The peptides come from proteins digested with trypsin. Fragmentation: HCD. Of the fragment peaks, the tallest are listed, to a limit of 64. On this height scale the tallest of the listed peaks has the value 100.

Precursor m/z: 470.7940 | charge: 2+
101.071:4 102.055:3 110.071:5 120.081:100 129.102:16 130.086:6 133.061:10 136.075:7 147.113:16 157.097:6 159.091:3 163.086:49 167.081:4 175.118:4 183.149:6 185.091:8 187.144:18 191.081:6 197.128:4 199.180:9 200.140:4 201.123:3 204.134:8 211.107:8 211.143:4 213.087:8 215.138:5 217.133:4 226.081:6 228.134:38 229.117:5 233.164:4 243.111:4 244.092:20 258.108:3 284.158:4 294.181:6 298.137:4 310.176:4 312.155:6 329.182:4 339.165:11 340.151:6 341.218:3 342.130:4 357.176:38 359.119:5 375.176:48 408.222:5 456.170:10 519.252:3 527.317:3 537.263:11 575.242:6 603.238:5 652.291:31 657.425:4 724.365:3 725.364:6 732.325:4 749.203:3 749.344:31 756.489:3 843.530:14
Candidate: PSVLNLIGK - 75%
Observed mass: 939.573 Da
Peaks accounted for: 129.10 y(1)-H2O, 130.09 y(1)-NH3, 147.11 y(1), 157.10 a(2), 167.08 b(2)-H2O, 185.09 b(2), 204.13 y(2), 284.16 b(3), 527.32 y(5)-NH3, 657.43 y(6), 756.49 y(7), 843.53 y(8)